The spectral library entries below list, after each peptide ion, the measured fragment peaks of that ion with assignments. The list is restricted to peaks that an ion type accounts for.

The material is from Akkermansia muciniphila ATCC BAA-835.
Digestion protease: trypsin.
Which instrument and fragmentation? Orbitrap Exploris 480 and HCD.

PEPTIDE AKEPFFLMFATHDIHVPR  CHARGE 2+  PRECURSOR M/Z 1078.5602
m_z=110.071 | rel=11.7 | annotation=Imm-H
m_z=120.081 | rel=31.9 | annotation=Imm-F
m_z=175.119 | rel=10.4 | annotation=y(1)+
m_z=200.139 | rel=14.6 | annotation=b(2)+
m_z=245.128 | rel=10.2 | annotation=internal PF
m_z=272.172 | rel=51.2 | annotation=y(2)+
m_z=311.170 | rel=7.7 | annotation=b(3)-H2O+
m_z=329.182 | rel=17.4 | annotation=b(3)+
m_z=371.240 | rel=15.1 | annotation=y(3)+
m_z=392.197 | rel=22.9 | annotation=internal PFF
m_z=505.282 | rel=12.8 | annotation=internal PFFL
m_z=508.300 | rel=20.4 | annotation=y(4)+
m_z=573.307 | rel=6.4 | annotation=b(5)+
m_z=621.384 | rel=42.6 | annotation=y(5)+
m_z=636.320 | rel=7.2 | annotation=internal PFFLM
m_z=720.374 | rel=12.6 | annotation=b(6)+
m_z=736.410 | rel=15.3 | annotation=y(6)+
m_z=792.411 | rel=9.2 | annotation=y(13)++
m_z=833.459 | rel=12.8 | annotation=b(7)+
m_z=873.472 | rel=20.1 | annotation=y(7)+
m_z=905.471 | rel=5.9 | annotation=y(15)-H2O++
m_z=914.474 | rel=81.3 | annotation=y(15)++
m_z=914.972 | rel=100.0 | annotation=y(15)++ isotope
m_z=964.501 | rel=9.2 | annotation=b(8)+
m_z=969.982 | rel=12.3 | annotation=y(16)-H2O++
m_z=974.517 | rel=34.3 | annotation=y(8)+
m_z=978.995 | rel=14.9 | annotation=y(16)++
m_z=979.496 | rel=23.7 | annotation=y(16)++ isotope
m_z=1045.555 | rel=40.4 | annotation=y(9)+
m_z=1070.053 | rel=15.0 | annotation=p-NH3++
m_z=1111.568 | rel=7.1 | annotation=b(9)+
m_z=1192.622 | rel=48.8 | annotation=y(10)+
m_z=1323.662 | rel=52.1 | annotation=y(11)+
m_z=1436.748 | rel=31.9 | annotation=y(12)+
m_z=1535.728 | rel=7.2 | annotation=b(13)+
m_z=1583.819 | rel=13.4 | annotation=y(13)+
m_z=1827.944 | rel=10.2 | annotation=y(15)+
ID confidence: confident

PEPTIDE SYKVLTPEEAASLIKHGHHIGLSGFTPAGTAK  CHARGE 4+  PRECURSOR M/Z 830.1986
m_z=129.102 | rel=100.0 | annotation=y(1)-H2O+
m_z=147.113 | rel=5.6 | annotation=y(1)+
m_z=185.165 | rel=6.1 | annotation=internal VL-CO
m_z=213.160 | rel=7.6 | annotation=internal VL
m_z=223.108 | rel=23.4 | annotation=a(2)+
m_z=251.103 | rel=5.9 | annotation=b(2)+
m_z=330.130 | rel=5.3 | annotation=internal EEA
m_z=356.145 | rel=6.5 | annotation=internal PEE
m_z=379.198 | rel=13.6 | annotation=b(3)+
m_z=442.304 | rel=4.6 | annotation=internal KVLT
m_z=460.255 | rel=11.1 | annotation=b(4)-H2O+
m_z=478.266 | rel=45.6 | annotation=b(4)+
m_z=544.309 | rel=15.2 | annotation=y(6)+
m_z=591.350 | rel=18.5 | annotation=b(5)+
m_z=645.362 | rel=6.8 | annotation=y(7)+
m_z=674.387 | rel=5.0 | annotation=b(6)-H2O+
m_z=678.868 | rel=10.9 | annotation=y(14)++
m_z=692.398 | rel=14.8 | annotation=b(6)+
m_z=710.390 | rel=5.0 | annotation=y(21)+++
m_z=738.067 | rel=5.7 | annotation=b(20)+++
m_z=767.674 | rel=12.5 | annotation=y(30)++++
m_z=767.923 | rel=20.4 | annotation=y(30)++++ isotope
m_z=768.175 | rel=14.4 | annotation=y(30)++++ 2nd isotope
m_z=775.909 | rel=5.4 | annotation=y(16)++
m_z=825.693 | rel=5.6 | annotation=p-H2O++++
m_z=825.943 | rel=11.7 | annotation=p-NH3++++
m_z=826.194 | rel=8.0 | annotation=p-NH3++++ isotope
m_z=844.439 | rel=16.6 | annotation=y(17)++
m_z=849.448 | rel=11.4 | annotation=y(9)+
m_z=876.131 | rel=67.1 | annotation=y(26)+++
m_z=904.477 | rel=4.5 | annotation=b(17)-NH3++
m_z=908.487 | rel=12.4 | annotation=y(18)++
m_z=909.813 | rel=35.4 | annotation=y(27)+++
m_z=936.478 | rel=14.8 | annotation=y(10)+
m_z=947.510 | rel=28.0 | annotation=y(28)+++
m_z=965.025 | rel=10.9 | annotation=y(19)++
m_z=980.532 | rel=17.7 | annotation=y(29)+++
m_z=1021.570 | rel=5.3 | annotation=y(20)++
m_z=1023.233 | rel=7.7 | annotation=y(30)+++
m_z=1023.565 | rel=15.9 | annotation=y(30)+++ isotope
m_z=1049.564 | rel=4.7 | annotation=y(11)+
m_z=1065.092 | rel=13.0 | annotation=y(21)++
m_z=1100.611 | rel=12.8 | annotation=y(22)++
m_z=1106.584 | rel=31.2 | annotation=y(12)+
m_z=1136.126 | rel=7.8 | annotation=y(23)++
m_z=1200.650 | rel=5.2 | annotation=y(24)++
m_z=1219.666 | rel=8.9 | annotation=y(13)+
m_z=1313.696 | rel=15.5 | annotation=y(26)++
ID confidence: confident

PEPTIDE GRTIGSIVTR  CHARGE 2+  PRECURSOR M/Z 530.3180
m_z=112.087 | rel=12.7 | annotation=Imm-R-NH3
m_z=158.092 | rel=15.9 | annotation=y(1)-NH3+
m_z=175.119 | rel=100.0 | annotation=y(1)+
m_z=197.104 | rel=35.2 | annotation=b(2)-NH3+
m_z=214.131 | rel=19.0 | annotation=b(2)+
m_z=259.140 | rel=27.4 | annotation=y(2)-NH3+
m_z=298.153 | rel=14.4 | annotation=b(3)-NH3+
m_z=493.294 | rel=17.2 | annotation=y(9)-NH3++
m_z=521.312 | rel=66.5 | annotation=p-H2O++
m_z=521.806 | rel=39.9 | annotation=p-NH3++
m_z=572.315 | rel=14.9 | annotation=b(6)+
m_z=632.373 | rel=78.5 | annotation=y(6)+
m_z=657.402 | rel=14.5 | annotation=a(7)+
m_z=685.398 | rel=50.8 | annotation=b(7)+
m_z=745.458 | rel=30.2 | annotation=y(7)+
m_z=756.475 | rel=19.1 | annotation=a(8)+
m_z=784.469 | rel=44.4 | annotation=b(8)+
m_z=846.508 | rel=69.1 | annotation=y(8)+
m_z=857.518 | rel=21.3 | annotation=a(9)+
m_z=885.511 | rel=33.3 | annotation=b(9)+
ID confidence: confident